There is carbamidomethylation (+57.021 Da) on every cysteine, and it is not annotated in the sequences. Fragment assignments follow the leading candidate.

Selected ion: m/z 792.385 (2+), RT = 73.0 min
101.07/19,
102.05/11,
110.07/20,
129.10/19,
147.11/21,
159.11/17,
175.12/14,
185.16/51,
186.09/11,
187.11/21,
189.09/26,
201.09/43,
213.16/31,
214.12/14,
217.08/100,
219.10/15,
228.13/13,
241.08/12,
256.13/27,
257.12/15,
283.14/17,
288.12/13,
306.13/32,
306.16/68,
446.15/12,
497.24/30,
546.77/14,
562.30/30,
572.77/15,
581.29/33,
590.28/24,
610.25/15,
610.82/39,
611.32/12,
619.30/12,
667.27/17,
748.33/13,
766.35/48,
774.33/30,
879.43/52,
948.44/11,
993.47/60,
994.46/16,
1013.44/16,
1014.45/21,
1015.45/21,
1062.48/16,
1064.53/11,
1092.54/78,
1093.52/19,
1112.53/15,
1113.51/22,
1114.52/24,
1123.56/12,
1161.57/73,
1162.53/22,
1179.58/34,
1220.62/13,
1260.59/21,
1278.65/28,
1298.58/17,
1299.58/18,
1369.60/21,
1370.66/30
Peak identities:
y2: 219.10
y3: 306.13
b3: 288.12
b7: 610.25
b9: 766.35
b10: 879.43
b11: 993.47
b11++: 497.24
b12: 1092.54
b12++: 546.77
b13: 1179.58
b13++: 590.28
b14: 1278.65
y2-H2O: 201.09
y13-H2O++: 611.32
b9-H2O: 748.33
b13-H2O: 1161.57
b13-NH3: 1162.53
b13-H2O++: 581.29
int. VS-CO: 159.11
int. VI-CO: 185.16
int. GGA: 186.09
int. VS: 187.11
int. TD-CO: 189.09
int. VI: 213.16
int. NV: 214.12
int. TD: 217.08
int. IN: 228.13
immonium E: 102.05
immonium H: 110.07
Rank 1: ATDGGAHGVINVSVSEA
Posterior probability: 99%
Mods: none
Molecular formula: C65H106N20O26
Calculated mass: 1582.7587 Da
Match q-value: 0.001
Protein match: Alcohol dehydrogenase 1 (ADH1, P00330)
Location: 235-251
Termini: one end was not made by the enzyme
Residues the ladder does not order: A1-D3, G4-H7, G8-V9, E16-A17

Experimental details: Proteolysis: trypsin. The technique used to fragment the peptides was HCD.